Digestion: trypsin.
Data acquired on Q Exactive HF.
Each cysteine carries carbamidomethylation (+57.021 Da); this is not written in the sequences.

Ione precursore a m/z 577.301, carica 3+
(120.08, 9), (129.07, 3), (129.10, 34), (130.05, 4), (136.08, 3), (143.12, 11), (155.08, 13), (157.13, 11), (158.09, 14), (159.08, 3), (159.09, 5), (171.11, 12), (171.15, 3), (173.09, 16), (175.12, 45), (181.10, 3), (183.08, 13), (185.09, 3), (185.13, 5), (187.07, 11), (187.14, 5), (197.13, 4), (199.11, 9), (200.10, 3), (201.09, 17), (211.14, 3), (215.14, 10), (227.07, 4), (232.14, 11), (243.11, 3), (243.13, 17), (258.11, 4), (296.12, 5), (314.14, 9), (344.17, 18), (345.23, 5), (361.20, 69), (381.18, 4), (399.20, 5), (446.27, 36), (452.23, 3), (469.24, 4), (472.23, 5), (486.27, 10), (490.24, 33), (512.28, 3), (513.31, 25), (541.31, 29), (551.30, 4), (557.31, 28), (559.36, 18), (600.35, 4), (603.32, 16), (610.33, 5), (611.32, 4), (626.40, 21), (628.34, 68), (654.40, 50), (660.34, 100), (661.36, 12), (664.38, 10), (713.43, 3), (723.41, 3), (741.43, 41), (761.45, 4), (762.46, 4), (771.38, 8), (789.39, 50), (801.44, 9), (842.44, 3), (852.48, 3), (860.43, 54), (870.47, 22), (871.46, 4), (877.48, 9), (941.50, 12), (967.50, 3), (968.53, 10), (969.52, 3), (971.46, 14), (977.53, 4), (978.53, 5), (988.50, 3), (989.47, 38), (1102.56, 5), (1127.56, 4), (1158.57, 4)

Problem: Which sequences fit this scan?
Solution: KTGAQAAIEAEGLEWR
Posterior probability: 0.99

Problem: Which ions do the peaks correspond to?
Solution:
660.34: y5
361.20: y2
628.34: b7
860.43: y7
789.39: y6
175.12: y1
741.43: b8
989.47: y8
490.24: y3
557.31: b6
870.47: b9
344.17: y2-NH3
201.09: internal EA
243.13: internal IE
603.32: y4
173.09: internal EA-CO
158.09: y1-NH3
971.46: y8-H2O
183.08: internal EA-H2O
171.11: internal GL
941.50: b10
143.12: internal GL-CO
157.13: internal AI-CO
187.07: internal EG
215.14: internal IE-CO
486.27: b5
771.38: y6-H2O
472.23: y3-H2O
159.09: Imm-W
610.33: b7-H2O
185.13: internal AI
1102.56: y9
258.11: internal AEG
600.35: a7
611.32: b7-NH3
469.24: b5-NH3
1127.56: b12
129.07: internal GA
713.43: a8
159.08: internal TG
723.41: b8-H2O
200.10: internal AQ
Likely also present: LREAALPTDTTITIGR, charge 3, m/z 576.66; its peaks: y2 232.14, y3 345.23, y4 446.27, b5 541.31, y5 559.36, b6 654.40, y7 761.45, y9 977.53